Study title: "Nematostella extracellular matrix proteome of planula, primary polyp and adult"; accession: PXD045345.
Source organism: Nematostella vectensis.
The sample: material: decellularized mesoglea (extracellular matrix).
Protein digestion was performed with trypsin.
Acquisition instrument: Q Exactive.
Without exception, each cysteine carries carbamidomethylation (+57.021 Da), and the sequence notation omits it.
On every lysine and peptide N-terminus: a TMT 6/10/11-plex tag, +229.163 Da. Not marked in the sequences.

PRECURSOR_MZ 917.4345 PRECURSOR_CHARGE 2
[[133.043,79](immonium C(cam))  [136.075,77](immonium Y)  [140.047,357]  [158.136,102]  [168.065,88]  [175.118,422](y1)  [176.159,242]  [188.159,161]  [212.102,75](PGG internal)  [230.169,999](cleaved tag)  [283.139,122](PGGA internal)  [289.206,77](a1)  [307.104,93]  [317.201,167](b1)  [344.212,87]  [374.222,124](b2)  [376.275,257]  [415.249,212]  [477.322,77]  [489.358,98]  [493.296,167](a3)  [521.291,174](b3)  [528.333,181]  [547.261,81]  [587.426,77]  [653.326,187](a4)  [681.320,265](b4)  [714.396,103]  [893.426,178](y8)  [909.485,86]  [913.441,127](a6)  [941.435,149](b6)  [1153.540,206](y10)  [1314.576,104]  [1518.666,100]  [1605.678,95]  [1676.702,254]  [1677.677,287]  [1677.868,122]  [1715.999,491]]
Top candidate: SGFCPYPGGAICYR
How sure: 90%
Modified residues: only the fixed ones
Calculated monoisotopic mass: 1832.8541 Da
Error: +0.2 ppm
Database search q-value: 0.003
Residues the ladder does not order: P5-Y6, P7-Y13